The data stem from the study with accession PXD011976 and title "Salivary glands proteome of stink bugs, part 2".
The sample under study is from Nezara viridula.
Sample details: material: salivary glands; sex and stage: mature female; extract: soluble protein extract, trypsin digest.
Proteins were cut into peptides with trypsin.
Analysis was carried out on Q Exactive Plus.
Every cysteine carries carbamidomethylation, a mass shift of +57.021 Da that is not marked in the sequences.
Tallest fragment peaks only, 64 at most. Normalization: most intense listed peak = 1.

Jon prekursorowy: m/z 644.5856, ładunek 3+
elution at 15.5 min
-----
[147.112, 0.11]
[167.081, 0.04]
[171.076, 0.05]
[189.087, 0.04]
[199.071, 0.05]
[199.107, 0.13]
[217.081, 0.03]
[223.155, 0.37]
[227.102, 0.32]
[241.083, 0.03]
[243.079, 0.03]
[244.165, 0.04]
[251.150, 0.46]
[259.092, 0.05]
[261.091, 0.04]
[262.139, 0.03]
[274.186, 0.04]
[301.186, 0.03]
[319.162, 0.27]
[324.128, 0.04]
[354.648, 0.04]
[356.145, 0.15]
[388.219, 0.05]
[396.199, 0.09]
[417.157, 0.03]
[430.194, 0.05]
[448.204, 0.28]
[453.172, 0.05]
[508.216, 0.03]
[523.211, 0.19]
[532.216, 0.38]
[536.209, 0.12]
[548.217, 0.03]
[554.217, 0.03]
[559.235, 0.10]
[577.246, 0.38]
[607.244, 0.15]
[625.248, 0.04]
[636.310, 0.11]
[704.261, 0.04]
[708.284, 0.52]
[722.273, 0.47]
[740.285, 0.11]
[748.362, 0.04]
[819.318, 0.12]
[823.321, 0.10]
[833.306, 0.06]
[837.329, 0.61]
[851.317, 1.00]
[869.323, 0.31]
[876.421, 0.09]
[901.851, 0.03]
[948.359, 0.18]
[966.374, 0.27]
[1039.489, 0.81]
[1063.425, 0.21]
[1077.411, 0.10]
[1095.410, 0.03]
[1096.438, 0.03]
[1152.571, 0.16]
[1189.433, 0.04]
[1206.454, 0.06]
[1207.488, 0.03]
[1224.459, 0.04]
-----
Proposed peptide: ESEAHADEPEEMEEGDK
P(correct): 99%
Modified residues: none
Formula: C76H114N20O37S
Calculated monoisotopic mass: 1930.7374 Da
Precursor error: -1.3 ppm
Measured neutral mass: 1930.735 Da
Residues the ladder does not order: E3-A4
Explained peaks:
mz,ion
147.11,y1
189.09,a2
199.07,b2-H2O
199.11,int EP-CO
217.08,b2
227.10,int EP
241.08,int EE-H2O
243.08,int EM-H2O
259.09,int EE
261.09,int EM
262.14,y2
319.16,y3
324.13,int HAD
354.65,y6(2+)
356.15,int EPE
417.16,b4
430.19,y4-H2O
448.20,y4
453.17,int HADE
523.21,y9-H2O(2+)
532.22,y9(2+)
536.21,b5-H2O
548.22,b10(2+)
554.22,b5
559.24,y5-H2O
577.25,y5
607.24,b6-H2O
625.25,b6
708.28,y6
722.27,b7-H2O
740.29,b7
819.32,y7-H2O
837.33,y7
851.32,b8-H2O
869.32,b8
901.85,y16(2+)
948.36,b9-H2O
966.37,b9
1063.43,y9
1077.41,b10-H2O
1095.41,b10
1206.45,b11-H2O
1224.46,b11
Probable second peptide in the scan: HLYQQTMSGPK/2 at m/z 645.32, with y2 244.17, b2 251.15, y3 301.19, y4 388.22, y7 748.36, y8 876.42, y9 1039.49, y10 1152.57